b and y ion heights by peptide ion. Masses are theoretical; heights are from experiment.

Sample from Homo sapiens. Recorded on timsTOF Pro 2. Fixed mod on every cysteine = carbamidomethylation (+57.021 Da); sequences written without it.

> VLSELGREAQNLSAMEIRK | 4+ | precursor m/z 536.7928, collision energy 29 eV
• [303.214:44] <y2>
• [416.298:61] <y3>
• [595.322:7] <y10++>
• [676.381:100] <y5>
• [747.418:23] <y6>
• [834.450:99] <y7>
• [922.986:38] <y16++>
• [955.521:64] <b9>
• [966.502:81] <y17++>

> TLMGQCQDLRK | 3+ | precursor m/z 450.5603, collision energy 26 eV
• [303.214:24] <y2>
• [410.211:25] <y6++>
• [416.298:28] <y3>
• [474.240:23] <y7++>
• [502.751:56] <y8++>
• [531.325:32] <y4>
• [568.271:100] <y9++>
• [624.813:32] <y10++>
• [659.383:23] <y5>
• [819.414:60] <y6>
• [947.473:11] <y7>
• [1004.494:43] <y8>

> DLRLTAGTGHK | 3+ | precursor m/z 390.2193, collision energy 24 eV
• [385.219:48] <b3>
• [392.719:83] <y8++>
• [442.241:81] <y4>
• [470.770:81] <y9++>
• [498.303:100] <b4>
• [499.262:66] <y5>
• [527.312:82] <y10++>
• [570.299:98] <y6>
• [599.351:29] <b5>
• [670.388:74] <b6>
• [671.347:60] <y7>

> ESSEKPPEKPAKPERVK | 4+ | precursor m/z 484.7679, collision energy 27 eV
• [314.692:60] <y5++>
• [462.785:100] <y8++>
• [526.832:57] <y9++>
• [531.325:28] <y4>
• [591.354:52] <y10++>
• [628.378:34] <y5>
• [639.880:54] <y11++>
• [688.406:55] <y12++>
• [756.473:13] <y6>
• [827.510:37] <y7>
• [860.491:28] <y15++>
• [924.562:29] <y8>

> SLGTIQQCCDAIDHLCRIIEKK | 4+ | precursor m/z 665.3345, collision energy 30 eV
• [258.145:53] <b3>
• [517.334:37] <y4>
• [600.335:60] <b6>
• [656.364:100] <y10++>
• [712.906:54] <y11++>
• [748.424:70] <y12++>
• [805.938:56] <y13++>
• [885.953:52] <y14++>
• [965.968:82] <y15++>
• [1029.998:76] <y16++>
• [1094.027:59] <y17++>
• [1150.569:44] <y18++>

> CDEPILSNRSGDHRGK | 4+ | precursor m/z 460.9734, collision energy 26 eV
• [276.065:78] <b2>
• [405.107:32] <b3>
• [456.742:55] <y8++>
• [497.294:33] <y4>
• [513.763:33] <y9++>
• [557.279:27] <y10++>
• [613.821:100] <y11++>
• [615.244:43] <b5>
• [670.363:38] <y12++>
• [718.889:51] <y13++>
• [912.476:19] <y8>

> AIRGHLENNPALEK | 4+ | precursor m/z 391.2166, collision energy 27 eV
• [268.159:80] <b5++>
• [276.155:78] <y2>
• [324.701:62] <b6++>
• [341.230:49] <b3>
• [389.222:67] <b7++>
• [389.239:64] <y3>
• [398.251:56] <b4>
• [446.243:100] <b8++>
• [460.277:45] <y4>
• [503.265:61] <b9++>
• [535.310:77] <b5>
• [551.791:77] <b10++>
• [557.329:89] <y5>
• [587.310:74] <b11++>
• [611.315:49] <y11++>
• [648.394:86] <b6>
• [708.373:38] <b13++>
• [777.437:46] <b7>
• [891.480:38] <b8>
• [1005.522:48] <b9>

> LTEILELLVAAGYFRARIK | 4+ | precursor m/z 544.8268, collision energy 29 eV
• [541.317:95] <y9++>
• [570.350:84] <b5>
• [626.370:87] <y11++>
• [682.912:100] <y12++>
• [699.392:88] <b6>
• [812.476:22] <b7>
• [917.059:79] <y16++>
• [925.560:72] <b8>

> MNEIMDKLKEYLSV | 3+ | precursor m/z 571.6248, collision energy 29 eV
• [205.118:68] <y2>
• [375.133:64] <b3>
• [734.392:90] <y12++>
• [738.403:36] <y6>
• [791.413:100] <y13++>
• [798.394:84] <b13++>
• [1094.609:31] <y9>
• [1103.559:44] <b9>

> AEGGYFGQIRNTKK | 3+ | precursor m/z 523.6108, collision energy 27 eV
• [258.108:14] <b3>
• [315.130:17] <b4>
• [444.275:8] <y7++>
• [472.785:27] <y8++>
• [478.193:12] <b5>
• [490.298:34] <y4>
• [546.320:47] <y9++>
• [627.851:21] <y10++>
• [656.362:8] <y11++>
• [684.873:100] <y12++>
• [749.394:26] <y13++>
• [759.484:18] <y6>
• [944.564:12] <y8>
• [1091.632:13] <y9>